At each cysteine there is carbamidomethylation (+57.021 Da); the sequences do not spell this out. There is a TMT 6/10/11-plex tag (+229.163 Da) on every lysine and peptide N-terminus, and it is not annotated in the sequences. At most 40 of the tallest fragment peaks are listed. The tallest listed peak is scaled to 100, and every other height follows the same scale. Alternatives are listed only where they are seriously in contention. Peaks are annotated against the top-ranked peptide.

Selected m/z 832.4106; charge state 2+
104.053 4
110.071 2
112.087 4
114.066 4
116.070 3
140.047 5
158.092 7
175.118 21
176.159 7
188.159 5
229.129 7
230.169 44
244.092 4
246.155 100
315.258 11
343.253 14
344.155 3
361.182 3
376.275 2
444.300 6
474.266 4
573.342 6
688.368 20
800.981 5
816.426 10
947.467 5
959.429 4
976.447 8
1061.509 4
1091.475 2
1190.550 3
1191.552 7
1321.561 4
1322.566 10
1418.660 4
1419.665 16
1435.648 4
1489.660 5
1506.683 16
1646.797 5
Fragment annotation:
175.118: y1 +R
246.155: y2 +A
361.182: y3 +D
474.266: y4 +L
976.447: y8
1091.475: y9 +D
1321.561: y11 +TE
343.253: b1 +L
444.300: b2 +T
573.342: b3 +E
688.368: b4 +D
816.426: b5 +Q
947.467: b6 +M
1061.509: b7 +N
1190.550: b8 +E
1418.660: b10 +LD
158.092: y1-NH3
229.129: y2-NH3
344.155: y3-NH3
959.429: y8-NH3
315.258: a1
244.092: int(DQ)
104.053: M immonium
112.087: R-NH3 immonium
230.169: cleaved tag
Shortlist:
- LTEDQMNELDAR | almost certain
Elemental formula: C65[13C]4H115N18[15N]O26S; Monoisotopic mass: 1662.8086 Da; Precursor error: -1.2 ppm; Bonds covered: 11 of 11; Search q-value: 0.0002; Source protein: Peptidase M12A domain-containing protein (NEMVEDRAFT_v1g221476, A7T2P0); Observed mass: 1662.807 Da

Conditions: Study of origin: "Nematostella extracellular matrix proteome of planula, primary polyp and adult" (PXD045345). The sample analysed here came from Nematostella vectensis. Experimental condition: material: decellularized mesoglea (extracellular matrix). The sample was digested using trypsin. The experiment used Q Exactive as its mass spectrometer.